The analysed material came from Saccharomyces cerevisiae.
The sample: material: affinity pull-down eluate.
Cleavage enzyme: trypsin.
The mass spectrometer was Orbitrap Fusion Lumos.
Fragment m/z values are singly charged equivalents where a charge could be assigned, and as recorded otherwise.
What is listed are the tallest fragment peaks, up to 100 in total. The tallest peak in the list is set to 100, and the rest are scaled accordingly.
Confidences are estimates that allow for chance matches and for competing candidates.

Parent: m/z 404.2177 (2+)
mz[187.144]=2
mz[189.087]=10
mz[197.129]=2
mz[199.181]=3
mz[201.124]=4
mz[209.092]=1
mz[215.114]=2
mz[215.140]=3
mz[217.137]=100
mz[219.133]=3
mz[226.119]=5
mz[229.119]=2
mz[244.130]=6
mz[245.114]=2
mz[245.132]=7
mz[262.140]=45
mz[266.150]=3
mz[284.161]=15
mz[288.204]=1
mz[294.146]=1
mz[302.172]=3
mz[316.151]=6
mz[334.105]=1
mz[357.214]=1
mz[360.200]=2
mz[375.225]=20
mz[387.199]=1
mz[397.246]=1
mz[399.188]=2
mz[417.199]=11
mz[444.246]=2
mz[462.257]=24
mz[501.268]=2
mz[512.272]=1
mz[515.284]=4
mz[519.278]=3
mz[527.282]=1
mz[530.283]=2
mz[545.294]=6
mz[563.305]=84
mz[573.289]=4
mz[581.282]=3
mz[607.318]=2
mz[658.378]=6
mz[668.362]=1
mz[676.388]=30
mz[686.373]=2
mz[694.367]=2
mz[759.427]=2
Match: MITSLDK (firm)
Modifications: none
Molecular formula: C34H62N8O12S
Precursor mass error: +0.1 ppm
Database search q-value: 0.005
Species: Saccharomyces cerevisiae
Annotated peaks: IT-CO internal (187.144), TS internal (189.087), IT-H2O internal (197.129), SL internal (201.124), IT internal (215.140), a2 (217.137), LD internal (229.119), y2-H2O (244.130), y2-NH3 (245.114), b2 (245.132), y2 (262.140), ITS-H2O internal (284.161), ITS internal (302.172), SLD internal (316.151), y3-H2O (357.214), y3 (375.225), TSLD internal (417.199), y4-H2O (444.246), y4 (462.257), y5-H2O (545.294), y5 (563.305), y6-H2O (658.378), y6 (676.388)